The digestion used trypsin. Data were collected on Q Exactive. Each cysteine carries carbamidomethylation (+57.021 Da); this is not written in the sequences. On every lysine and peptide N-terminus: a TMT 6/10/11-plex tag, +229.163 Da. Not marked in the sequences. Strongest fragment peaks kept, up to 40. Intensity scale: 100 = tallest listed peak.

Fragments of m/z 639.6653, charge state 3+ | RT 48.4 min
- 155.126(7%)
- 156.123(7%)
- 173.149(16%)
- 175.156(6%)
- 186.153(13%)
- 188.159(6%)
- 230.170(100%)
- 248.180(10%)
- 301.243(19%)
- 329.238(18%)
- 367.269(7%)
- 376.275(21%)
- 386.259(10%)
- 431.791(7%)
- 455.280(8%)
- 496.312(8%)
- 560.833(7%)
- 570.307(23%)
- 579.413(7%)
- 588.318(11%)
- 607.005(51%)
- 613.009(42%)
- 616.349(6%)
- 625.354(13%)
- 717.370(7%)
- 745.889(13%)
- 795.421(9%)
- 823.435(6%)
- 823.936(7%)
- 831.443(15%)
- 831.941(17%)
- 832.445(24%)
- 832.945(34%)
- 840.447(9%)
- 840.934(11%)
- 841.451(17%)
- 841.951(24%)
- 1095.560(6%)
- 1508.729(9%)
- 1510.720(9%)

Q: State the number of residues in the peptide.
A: 10 residues long.

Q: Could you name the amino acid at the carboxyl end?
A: Lysine, K.

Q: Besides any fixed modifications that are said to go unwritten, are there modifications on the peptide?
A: Yes. Present: phosphorylation on S3.

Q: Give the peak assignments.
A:
376.275 y1+ +K
367.269 y2++ +K
431.791 y3++ +E
496.312 y4++ +E
560.833 y5++ +E
625.354 y6++ +E
329.238 b1+ +V
386.259 b2+ +G
616.349 y6-H2O++
745.889 y9-H3PO4++
455.280 b3-H3PO4+
570.307 b4-H3PO4+
301.243 a1+
607.005 precursor-H3PO4+++
230.170 cleaved tag

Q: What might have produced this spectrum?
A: VGS[+79.9663]DEEEEKK - secure

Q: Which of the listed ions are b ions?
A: b1 and b2.

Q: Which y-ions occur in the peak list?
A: y1, y2, y3, y4, y5 and y6.